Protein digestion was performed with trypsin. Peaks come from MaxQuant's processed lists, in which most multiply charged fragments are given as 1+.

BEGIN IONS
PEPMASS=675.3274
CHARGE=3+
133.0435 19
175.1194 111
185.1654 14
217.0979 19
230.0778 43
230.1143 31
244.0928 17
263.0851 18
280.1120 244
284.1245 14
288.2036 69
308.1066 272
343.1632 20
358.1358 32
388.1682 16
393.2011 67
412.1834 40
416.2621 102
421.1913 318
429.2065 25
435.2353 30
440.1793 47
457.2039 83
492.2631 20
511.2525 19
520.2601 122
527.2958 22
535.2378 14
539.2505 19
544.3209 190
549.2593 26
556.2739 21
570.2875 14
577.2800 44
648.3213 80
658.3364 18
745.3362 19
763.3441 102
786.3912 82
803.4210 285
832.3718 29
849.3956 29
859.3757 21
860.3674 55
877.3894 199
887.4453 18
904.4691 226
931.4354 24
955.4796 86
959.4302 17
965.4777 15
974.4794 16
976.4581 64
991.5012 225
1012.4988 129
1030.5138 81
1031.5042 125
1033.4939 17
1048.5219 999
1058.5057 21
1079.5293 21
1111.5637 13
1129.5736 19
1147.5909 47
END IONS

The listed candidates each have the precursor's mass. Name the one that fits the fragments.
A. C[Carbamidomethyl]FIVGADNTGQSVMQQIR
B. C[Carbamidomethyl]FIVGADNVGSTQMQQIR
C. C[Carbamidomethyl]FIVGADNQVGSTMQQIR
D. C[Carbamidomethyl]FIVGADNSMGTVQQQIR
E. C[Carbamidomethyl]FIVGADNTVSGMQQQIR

B
Looking at matched b and y ions, we get 12 for A, 17 for B, 12 for C, 12 for D and 13 for E.

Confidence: very high, 99%
Fragment matches:
175.1194 y1
288.2036 y2
416.2621 y3
544.3209 y4
803.4210 y6
904.4691 y7
991.5012 y8
1048.5219 y9
1147.5909 y10
308.1066 b2
421.1913 b3
520.2601 b4
577.2800 b5
648.3213 b6
763.3441 b7
877.3894 b8
976.4581 b9
527.2958 y4-NH3
658.3364 y5-NH3
786.3912 y6-NH3
887.4453 y7-NH3
974.4794 y8-NH3
1030.5138 y9-H2O
1031.5042 y9-NH3
1129.5736 y10-H2O
745.3362 b7-H2O
859.3757 b8-H2O
860.3674 b8-NH3
959.4302 b9-NH3
133.0435 a1
280.1120 a2
492.2631 a4
849.3956 a8
230.0778 DN internal
230.1143 TQ internal
244.0928 GAD internal
343.1632 VGAD internal
358.1358 GADN internal
388.1682 QMQ internal